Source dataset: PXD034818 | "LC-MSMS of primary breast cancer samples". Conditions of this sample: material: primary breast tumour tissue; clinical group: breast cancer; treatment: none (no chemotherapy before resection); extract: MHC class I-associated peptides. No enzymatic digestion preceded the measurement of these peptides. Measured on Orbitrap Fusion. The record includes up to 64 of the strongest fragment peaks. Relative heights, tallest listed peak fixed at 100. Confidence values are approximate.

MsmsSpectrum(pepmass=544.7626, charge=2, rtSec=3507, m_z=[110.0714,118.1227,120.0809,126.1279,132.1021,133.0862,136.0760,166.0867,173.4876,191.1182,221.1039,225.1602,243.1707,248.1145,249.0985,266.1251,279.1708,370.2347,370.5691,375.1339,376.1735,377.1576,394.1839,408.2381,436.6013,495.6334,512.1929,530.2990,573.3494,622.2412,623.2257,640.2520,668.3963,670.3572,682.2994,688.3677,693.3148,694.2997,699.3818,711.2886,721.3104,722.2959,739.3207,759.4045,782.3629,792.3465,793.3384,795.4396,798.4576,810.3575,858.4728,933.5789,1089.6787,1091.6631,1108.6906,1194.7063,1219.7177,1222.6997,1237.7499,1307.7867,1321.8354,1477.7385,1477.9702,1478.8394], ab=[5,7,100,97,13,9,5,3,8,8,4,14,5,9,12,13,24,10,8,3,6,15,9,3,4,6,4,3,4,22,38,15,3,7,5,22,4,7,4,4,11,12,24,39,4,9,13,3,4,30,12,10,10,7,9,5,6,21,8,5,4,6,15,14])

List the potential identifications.
QHQMDVAFL
Posterior probability: 99%

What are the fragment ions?
110.0714 H immonium, 120.0809 F immonium, 132.1021 y1, 248.1145 b2-H2O, 249.0985 b2-NH3, 266.1251 b2, 279.1708 y2, 375.1339 int. QMD, 376.1735 b3-H2O, 377.1576 b3-NH3, 394.1839 b3, 512.1929 int. HQMD, 622.2412 b5-H2O, 623.2257 b5-NH3, 640.2520 b5, 721.3104 b6-H2O, 722.2959 b6-NH3, 739.3207 b6, 782.3629 a7, 792.3465 b7-H2O, 793.3384 b7-NH3, 810.3575 b7